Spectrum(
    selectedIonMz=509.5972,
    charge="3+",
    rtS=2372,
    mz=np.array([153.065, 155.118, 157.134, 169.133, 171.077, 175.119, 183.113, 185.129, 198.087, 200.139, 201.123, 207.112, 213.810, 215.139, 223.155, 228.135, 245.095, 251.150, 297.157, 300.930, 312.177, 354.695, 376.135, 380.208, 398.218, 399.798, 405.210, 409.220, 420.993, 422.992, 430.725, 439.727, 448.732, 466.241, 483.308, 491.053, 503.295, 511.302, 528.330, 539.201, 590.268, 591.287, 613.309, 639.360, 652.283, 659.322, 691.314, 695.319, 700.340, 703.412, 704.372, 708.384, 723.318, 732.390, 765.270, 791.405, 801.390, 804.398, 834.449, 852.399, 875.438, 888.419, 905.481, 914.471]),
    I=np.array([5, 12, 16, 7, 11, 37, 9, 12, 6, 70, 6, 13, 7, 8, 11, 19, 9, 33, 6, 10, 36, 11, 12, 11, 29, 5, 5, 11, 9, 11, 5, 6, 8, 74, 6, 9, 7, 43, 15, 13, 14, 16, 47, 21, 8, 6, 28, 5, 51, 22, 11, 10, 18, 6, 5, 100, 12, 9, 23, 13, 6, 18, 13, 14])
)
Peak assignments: 175.119 [y1 +R], 409.220 [y3 +YA], 466.241 [y4 +G], 613.309 [y5 +F], 700.340 [y6 +S], 801.390 [y7 +T], 888.419 [y8 +S], 251.150 [b2 +HL], 398.218 [b3 +F], 511.302 [b4 +L], 639.360 [b5 +Q], 914.471 [b8 +STS], 380.208 [b3-H2O], 708.384 [b6-H2O], 354.695 [b6-H2O²⁺], 448.732 [b8-H2O²⁺], 223.155 [a2], 483.308 [a4]
Candidates, best first:
1. HLFLQSTSFGYAR	very high
Molecular formula: C71H103N19O19
Calculated monoisotopic mass: 1525.7678 Da
Cleavages seen: 10 of 12
Observed mass: 1525.770 Da
Order not shown by the fragments: H1-L2, Y11-A12

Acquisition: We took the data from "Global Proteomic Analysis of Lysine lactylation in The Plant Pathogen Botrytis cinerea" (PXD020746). Sample details: organism: Botrytis cinerea; strain: B05.10; material: mycelium; genotype: wild type; medium: YEPD; extract: anti-lactyllysine enriched tryptic peptides. The protease used was trypsin. Setup: Q Exactive HF, HCD.